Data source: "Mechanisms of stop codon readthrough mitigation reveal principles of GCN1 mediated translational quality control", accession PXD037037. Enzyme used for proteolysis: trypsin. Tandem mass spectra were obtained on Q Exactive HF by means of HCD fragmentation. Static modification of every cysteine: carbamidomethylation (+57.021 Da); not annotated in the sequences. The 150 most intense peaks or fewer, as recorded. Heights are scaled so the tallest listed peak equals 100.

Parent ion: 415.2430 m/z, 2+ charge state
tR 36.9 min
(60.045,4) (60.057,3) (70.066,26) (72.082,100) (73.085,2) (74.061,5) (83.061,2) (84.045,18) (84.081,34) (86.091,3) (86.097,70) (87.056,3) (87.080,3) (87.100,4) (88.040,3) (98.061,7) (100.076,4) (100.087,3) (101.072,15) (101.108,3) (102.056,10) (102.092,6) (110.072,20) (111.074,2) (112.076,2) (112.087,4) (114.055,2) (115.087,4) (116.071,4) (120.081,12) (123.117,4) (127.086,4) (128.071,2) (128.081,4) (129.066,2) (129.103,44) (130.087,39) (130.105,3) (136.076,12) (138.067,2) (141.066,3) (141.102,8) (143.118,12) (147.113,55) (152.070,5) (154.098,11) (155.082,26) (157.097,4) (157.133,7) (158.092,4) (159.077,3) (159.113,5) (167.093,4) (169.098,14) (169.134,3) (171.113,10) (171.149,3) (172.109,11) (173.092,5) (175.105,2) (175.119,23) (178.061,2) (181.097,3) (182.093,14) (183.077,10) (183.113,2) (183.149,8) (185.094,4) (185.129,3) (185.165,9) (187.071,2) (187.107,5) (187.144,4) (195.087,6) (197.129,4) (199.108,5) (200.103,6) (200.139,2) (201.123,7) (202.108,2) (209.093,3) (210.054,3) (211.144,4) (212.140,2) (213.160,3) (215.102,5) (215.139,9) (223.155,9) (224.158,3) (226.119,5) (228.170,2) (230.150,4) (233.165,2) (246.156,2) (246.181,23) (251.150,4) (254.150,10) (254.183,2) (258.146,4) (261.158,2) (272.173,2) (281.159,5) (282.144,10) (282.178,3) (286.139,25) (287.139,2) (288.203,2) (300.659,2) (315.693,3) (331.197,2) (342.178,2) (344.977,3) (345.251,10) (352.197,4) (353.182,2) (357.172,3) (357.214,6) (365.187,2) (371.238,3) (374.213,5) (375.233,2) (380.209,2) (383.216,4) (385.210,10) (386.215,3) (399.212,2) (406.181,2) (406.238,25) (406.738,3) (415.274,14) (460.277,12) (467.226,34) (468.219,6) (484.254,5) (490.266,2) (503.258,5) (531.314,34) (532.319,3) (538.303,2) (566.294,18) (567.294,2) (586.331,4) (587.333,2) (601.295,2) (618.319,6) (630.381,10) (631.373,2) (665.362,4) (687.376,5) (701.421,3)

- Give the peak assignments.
  147.113 y1, 246.181 y2, 345.251 y3, 460.277 y4, 531.314 y5, 630.381 y6, 315.693 y6^2, 701.421 y7, 200.103 b2, 129.103 y1-18, 130.087 y1-17, 228.170 y2-18, 182.093 b2-18, 183.077 b2-17, 281.159 b3-18, 282.144 b3-17, 352.197 b4-18, 353.182 b4-17, 467.226 b5-18, 566.294 b6-18, 665.362 b7-18, 101.072 a1, 172.109 a2, 406.238 precursor-18^2, 286.139 int. VAD, 385.210 int. VADV, 72.082 imm. V, 84.045 imm. Q-17, 84.081 imm. K-17, 88.040 imm. D, 101.108 imm. K, 73.085 imm. V 13C, 130.105 y1-18 13C, 386.215 int. VADV 13C, 406.738 precursor-18^2 13C, 532.319 y5 13C, 567.294 b6-18 13C

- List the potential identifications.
  QAVADVVK
Confidence: 0.99

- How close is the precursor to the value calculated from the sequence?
  The calculated value is m/z 415.2425, and the resulting error is +1.1 ppm.

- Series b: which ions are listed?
  b2.